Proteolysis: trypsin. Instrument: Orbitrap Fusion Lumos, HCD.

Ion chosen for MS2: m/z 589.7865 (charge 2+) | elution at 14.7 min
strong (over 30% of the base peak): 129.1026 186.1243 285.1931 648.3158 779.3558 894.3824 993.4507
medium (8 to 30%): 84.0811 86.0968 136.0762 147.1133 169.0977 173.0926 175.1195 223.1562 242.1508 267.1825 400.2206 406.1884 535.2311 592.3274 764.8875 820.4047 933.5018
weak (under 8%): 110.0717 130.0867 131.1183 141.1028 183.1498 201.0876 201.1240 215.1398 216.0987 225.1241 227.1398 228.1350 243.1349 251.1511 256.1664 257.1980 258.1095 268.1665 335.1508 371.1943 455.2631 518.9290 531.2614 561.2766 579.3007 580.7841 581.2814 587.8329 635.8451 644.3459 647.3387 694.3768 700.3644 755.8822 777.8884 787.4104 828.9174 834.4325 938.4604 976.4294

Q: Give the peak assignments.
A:
186.1243	b2
894.3824	y7
993.4507	y8
285.1931	b3
779.3558	y6
648.3158	y5
86.0968	imm. L/I
535.2311	y4
267.1825	b3-H2O
406.1884	y3
400.2206	b4
84.0811	imm. K-NH3
175.1195	y1
169.0977	b2-NH3
173.0926	internal-EA-CO
531.2614	b5
225.1241	internal-LE-H2O
561.2766	y9^2+
581.2814	precursor-H2O^2+ isotope
644.3459	b6
580.7841	precursor-H2O^2+
257.1980	a3
335.1508	y2
201.0876	internal-EA
215.1398	internal-LE-CO
243.1349	internal-LE
268.1665	b3-NH3
976.4294	y8-NH3

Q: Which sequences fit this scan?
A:
1. GKVDMLEAC(+57.02)R [0.99]

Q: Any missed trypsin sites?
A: The chain stayed uncut after K2, which makes 1.

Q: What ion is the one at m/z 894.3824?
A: m/z 894.3824 corresponds to y7, i.e. the last 7 residues (DMLEACR), charge 1+.

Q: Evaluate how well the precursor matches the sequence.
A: The computed m/z is 589.7865; the error is therefore +0.1 ppm.